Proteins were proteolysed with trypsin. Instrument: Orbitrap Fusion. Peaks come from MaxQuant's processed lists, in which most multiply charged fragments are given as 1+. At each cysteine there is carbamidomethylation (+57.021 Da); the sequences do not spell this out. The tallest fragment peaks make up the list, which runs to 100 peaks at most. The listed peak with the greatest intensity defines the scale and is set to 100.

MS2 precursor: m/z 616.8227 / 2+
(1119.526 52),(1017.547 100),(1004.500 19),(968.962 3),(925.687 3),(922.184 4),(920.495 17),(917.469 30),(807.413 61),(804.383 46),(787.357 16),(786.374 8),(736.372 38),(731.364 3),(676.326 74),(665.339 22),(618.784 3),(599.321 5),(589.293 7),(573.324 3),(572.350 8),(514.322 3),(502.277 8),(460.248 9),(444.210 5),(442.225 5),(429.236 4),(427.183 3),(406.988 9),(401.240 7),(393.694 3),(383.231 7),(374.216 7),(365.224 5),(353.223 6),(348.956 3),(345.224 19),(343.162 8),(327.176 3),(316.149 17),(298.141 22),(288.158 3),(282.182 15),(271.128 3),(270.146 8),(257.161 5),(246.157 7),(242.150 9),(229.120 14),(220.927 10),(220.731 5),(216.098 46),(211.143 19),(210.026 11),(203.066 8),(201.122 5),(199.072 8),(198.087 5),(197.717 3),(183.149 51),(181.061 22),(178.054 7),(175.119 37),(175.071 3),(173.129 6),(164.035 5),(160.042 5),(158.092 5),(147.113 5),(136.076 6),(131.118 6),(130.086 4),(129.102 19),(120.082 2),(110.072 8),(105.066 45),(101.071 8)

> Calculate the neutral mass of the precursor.
The calculation (m/z − 1.00728) × 2 returns 1231.631 Da.

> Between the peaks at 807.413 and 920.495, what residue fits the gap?
With a residue mass of 113.084, leucine or isoleucine (L/I) matches the gap of 113.082.

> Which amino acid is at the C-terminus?
That is arginine (R).

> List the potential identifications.
1. SQPLAAYQAQR, probability 0.99

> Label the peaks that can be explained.
ion	m/z
Imm-Q	101.071
Imm-Y	136.076
y1-NH3+	158.092
y1+	175.119
b2-H2O+	198.087
b2-NH3+	199.072
b2+	216.098
internal PLA	282.182
y3+	374.216
y4+	502.277
y5+	665.339
y6+	736.372
y7+	807.413
y8+	920.495
y9+	1017.547

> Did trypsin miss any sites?
No missed cleavages.

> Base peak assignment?
The ion at m/z 1017.547 is y9+, corresponding to the last 9 residues (PLAAYQAQR), charge 1+.

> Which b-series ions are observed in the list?
b2.